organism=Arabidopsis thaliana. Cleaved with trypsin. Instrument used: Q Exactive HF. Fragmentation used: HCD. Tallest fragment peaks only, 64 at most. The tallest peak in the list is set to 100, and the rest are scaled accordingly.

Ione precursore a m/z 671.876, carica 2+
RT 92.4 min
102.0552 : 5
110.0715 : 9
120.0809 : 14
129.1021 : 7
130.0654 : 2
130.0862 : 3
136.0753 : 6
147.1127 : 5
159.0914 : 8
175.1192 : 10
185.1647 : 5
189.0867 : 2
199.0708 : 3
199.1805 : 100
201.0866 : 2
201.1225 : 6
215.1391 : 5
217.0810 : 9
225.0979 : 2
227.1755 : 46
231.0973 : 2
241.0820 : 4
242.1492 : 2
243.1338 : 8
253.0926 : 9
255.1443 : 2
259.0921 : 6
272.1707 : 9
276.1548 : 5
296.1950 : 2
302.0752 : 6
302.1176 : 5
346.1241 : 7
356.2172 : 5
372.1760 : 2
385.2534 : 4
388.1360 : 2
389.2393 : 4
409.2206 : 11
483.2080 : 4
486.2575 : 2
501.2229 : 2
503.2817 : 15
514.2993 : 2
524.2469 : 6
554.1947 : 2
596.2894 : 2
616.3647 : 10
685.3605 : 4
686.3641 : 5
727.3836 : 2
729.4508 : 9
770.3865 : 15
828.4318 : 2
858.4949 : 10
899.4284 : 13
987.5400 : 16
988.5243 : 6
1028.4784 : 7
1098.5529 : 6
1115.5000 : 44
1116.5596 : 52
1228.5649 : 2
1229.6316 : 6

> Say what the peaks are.
102.0552 [immonium E], 129.1021 [y1-H2O+], 130.0862 [y1-NH3+], 147.1127 [y1+], 199.1805 [a2+], 215.1391 [LE-CO internal], 227.1755 [b2+], 231.0973 [EE-CO internal], 241.0820 [EE-H2O internal], 243.1338 [LE internal], 259.0921 [EE internal], 276.1548 [y2+], 356.2172 [b3+], 372.1760 [LEE internal], 388.1360 [EEE internal], 389.2393 [y3+], 486.2575 [y4-NH3+], 503.2817 [y4+], 596.2894 [b5-H2O+], 616.3647 [y5+], 727.3836 [b6+], 729.4508 [y6+], 858.4949 [y7+], 987.5400 [y8+]

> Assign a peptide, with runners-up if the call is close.
  LLEEELLNLEK (almost certain)